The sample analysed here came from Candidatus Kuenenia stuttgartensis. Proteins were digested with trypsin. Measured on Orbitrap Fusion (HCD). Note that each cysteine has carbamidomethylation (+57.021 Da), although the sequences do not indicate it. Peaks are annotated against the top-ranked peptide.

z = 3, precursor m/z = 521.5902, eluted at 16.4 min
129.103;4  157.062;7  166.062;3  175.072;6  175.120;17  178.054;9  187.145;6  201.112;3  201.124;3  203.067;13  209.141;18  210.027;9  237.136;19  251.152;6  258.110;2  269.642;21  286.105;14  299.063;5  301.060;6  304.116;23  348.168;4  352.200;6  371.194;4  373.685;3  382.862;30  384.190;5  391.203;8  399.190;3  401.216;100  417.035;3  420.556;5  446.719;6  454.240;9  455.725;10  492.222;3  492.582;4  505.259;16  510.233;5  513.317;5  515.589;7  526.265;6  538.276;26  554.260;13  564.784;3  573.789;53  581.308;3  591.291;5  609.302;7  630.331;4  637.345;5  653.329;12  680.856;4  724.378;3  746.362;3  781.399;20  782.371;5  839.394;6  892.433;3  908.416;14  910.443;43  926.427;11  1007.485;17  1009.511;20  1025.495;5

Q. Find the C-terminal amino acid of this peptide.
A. That is arginine (R).

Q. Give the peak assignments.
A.
  175.120 y1+ +R
  401.216 y3+ +PE
  201.112 y3++
  538.276 y4+ +H
  269.642 y4++
  637.345 y5+ +V
  724.378 y6+ +S
  781.399 y7+ +G
  391.203 y7++
  910.443 y8+ +E
  455.725 y8++
  1009.511 y9+ +V
  505.259 y9++
  573.789 y10++ +H
  630.331 y11++ +I
  420.556 y11+++
  680.856 y12++ +T
  454.240 y12+++
  492.582 y13+++ +D
  203.067 b2+ +SD
  304.116 b3+ +T
  554.260 b5+ +IH
  653.329 b6+ +V
  782.371 b7+ +E
  839.394 b8+ +G
  926.427 b9+ +S
  1025.495 b10+ +V
  384.190 y3-NH3+
  892.433 y8-H2O+
  446.719 y8-H2O++
  564.784 y10-H2O++
  286.105 b3-H2O+
  399.190 b4-H2O+
  908.416 b9-H2O+
  1007.485 b10-H2O+
  175.072 a2+
  526.265 a5+
  515.589 parent-H2O+++
  209.141 internal HV-CO
  237.136 internal HV
  251.152 internal IH
  352.200 internal TIH

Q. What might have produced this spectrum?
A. SDTIHVEGSVHPER [confident]